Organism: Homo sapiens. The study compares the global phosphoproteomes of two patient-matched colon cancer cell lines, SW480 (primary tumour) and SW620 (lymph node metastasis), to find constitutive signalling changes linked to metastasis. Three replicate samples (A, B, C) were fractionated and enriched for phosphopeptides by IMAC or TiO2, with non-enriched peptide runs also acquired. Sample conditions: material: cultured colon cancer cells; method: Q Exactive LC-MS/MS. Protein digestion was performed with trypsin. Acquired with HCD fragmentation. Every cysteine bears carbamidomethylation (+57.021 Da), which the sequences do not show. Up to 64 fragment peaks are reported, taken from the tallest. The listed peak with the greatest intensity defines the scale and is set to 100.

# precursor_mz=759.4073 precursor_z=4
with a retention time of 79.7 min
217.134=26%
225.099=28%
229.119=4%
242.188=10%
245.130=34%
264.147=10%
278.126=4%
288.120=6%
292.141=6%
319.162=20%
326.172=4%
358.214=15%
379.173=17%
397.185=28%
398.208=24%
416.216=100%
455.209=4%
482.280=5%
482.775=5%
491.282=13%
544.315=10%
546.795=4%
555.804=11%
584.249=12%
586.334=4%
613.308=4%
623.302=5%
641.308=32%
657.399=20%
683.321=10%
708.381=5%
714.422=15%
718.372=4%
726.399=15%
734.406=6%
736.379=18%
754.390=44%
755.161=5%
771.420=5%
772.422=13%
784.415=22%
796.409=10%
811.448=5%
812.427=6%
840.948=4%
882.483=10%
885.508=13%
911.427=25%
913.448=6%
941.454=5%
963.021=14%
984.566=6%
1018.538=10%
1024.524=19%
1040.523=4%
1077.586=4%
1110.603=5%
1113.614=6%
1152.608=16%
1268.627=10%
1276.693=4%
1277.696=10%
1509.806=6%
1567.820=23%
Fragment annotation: y3 +N[+0.9840]GK at 319.16, y4 +P at 416.22, y5 +K at 544.32, y6 +L at 657.40, y7 +D at 772.42, y8 +L at 885.51, y9 +V at 984.57, y10 +E at 1113.61, y11 +Y at 1276.69, y14 +PGH at 1567.82, y14++ at 784.42, y15++ +L at 840.95, y17++ +PF at 963.02, y19+++ +VE at 718.37, b2 +HS at 225.10, b4 +AT at 397.19, b6 +PF at 641.31, b7 +L at 754.39, b8 +K at 882.48, b9++ +V at 491.28, b10 +E at 1110.60, b10++ at 555.80, b13++ +PFL at 734.41, b15++ +PG at 811.45, y4-H2O at 398.21, y5-NH3++ at 264.15, y18-H2O++ at 1018.54, b3-H2O at 278.13, b4-H2O at 379.17, b6-H2O at 623.30, b7-H2O at 736.38, b9-H2O++ at 482.28, b9-NH3++ at 482.78, b10-H2O++ at 546.80, a6 at 613.31, a7 at 726.40, parent-NH3++++ at 755.16, PF-CO internal at 217.13, VE internal at 229.12, LK internal at 242.19, PF internal at 245.13, PGH internal at 292.14, VEP internal at 326.17, PFL internal at 358.21, PGHY internal at 455.21, PGHYE internal at 584.25, PGHYEV internal at 683.32, PFLKVE internal at 714.42
Top hit: HSATPFLKVEPFLPGHYEVLDLKPN[+0.9840]GK
Confidence in the match: near certain
Competing matches: nothing close
PTMs: deamidation on N25
Cleavages seen: 19 of 26
Source protein: Asparagine synthetase [glutamine-hydrolyzing] (ASNS, P08243)